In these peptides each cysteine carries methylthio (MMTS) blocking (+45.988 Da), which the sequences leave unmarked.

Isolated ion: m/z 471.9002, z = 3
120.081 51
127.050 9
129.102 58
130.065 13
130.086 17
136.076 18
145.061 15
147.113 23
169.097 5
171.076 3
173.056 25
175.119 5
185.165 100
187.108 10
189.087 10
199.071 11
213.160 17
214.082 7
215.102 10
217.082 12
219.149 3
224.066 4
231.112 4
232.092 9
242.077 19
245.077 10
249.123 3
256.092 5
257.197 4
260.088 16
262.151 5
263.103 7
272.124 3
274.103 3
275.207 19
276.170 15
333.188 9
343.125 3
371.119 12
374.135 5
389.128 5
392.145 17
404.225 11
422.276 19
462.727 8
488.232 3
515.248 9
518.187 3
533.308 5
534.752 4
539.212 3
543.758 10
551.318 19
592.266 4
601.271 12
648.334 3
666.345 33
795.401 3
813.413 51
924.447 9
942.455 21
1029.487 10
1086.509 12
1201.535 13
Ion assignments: 147.113 is y1 +K, 275.207 is y2 +K, 422.276 is y3 +F, 551.318 is y4 +E, 666.345 is y5 +D, 813.413 is y6 +F, 942.455 is y7 +E, 1029.487 is y8 +S, 515.248 is y8++, 1086.509 is y9 +G, 543.758 is y9++, 1201.535 is y10 +D, 213.160 is b2 +LV, 129.102 is y1-H2O, 130.086 is y1-NH3, 257.197 is y2-H2O, 533.308 is y4-H2O, 648.334 is y5-H2O, 795.401 is y6-H2O, 924.447 is y7-H2O, 462.727 is y7-H2O++, 534.752 is y9-H2O++, 592.266 is y10-H2O++, 185.165 is a2, 127.050 is internal GS-H2O, 145.061 is internal GS, 173.056 is internal DG, 187.108 is internal VD-CO, 189.087 is internal SE-CO, 199.071 is internal SE-H2O, 215.102 is internal VD, 217.082 is internal SE, 242.077 is internal DGS-H2O, 245.077 is internal DE, 256.092 is internal GSE-H2O, 260.088 is internal DGS, 263.103 is internal FD, 272.124 is internal VDG, 274.103 is internal GSE, 276.170 is internal FK, 374.135 is internal EFD-H2O, 389.128 is internal DGSE, 392.145 is internal EFD, 539.212 is internal FDEF, 120.081 is imm. F
Shortlist:
  LVDGSEFDEFKK (confidence 99%)
Elemental formula: C64H96N14O22
Precursor mass error: -2.5 ppm
Bond coverage: 10 of 11
Measured neutral mass: 1412.679 Da
Termini: one end was not made by the enzyme
Stretches of unproven order: L1-V2

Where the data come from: Sampled organism(s): Marchantia polymorpha. The proteins underwent trypsin digestion. Recorded with HCD fragmentation (instrument: Orbitrap Exploris 480).